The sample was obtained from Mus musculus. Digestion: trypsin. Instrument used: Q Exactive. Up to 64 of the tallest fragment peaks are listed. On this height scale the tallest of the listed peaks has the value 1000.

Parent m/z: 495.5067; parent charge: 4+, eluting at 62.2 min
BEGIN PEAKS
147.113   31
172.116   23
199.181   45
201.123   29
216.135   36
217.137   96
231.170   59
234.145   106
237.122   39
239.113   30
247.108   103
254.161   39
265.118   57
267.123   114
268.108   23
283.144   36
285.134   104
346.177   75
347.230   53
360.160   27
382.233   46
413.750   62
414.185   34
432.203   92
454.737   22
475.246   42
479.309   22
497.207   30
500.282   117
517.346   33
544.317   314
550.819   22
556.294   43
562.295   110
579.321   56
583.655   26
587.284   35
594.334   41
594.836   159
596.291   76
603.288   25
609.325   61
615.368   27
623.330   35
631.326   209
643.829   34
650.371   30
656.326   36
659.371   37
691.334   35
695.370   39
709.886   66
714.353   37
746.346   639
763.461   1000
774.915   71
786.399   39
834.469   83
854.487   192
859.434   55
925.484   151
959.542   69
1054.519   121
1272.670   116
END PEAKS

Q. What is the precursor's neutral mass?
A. 1977.998 Da. Working: subtract the proton mass 1.00728 from the m/z, then multiply by 4.

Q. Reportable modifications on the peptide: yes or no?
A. The answer is no.

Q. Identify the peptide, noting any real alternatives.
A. {"FFHETETPRPKDFLSK": 0.99}

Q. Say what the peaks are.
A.
  147.113 y1
  216.135 y2-H2O
  234.145 y2
  347.230 y3
  432.203 b3
  479.309 internal PRPK
  544.317 y9++
  562.295 y14+++
  594.334 internal PRPKD
  594.836 y10++
  609.325 y5
  709.886 y12++
  834.469 y7
Likely co-fragmented peptide: MIDMPVER, charge 2, m/z 495.74; its peaks: b3 360.160, y4 500.282, y5 631.326, y6 746.346, y7 859.434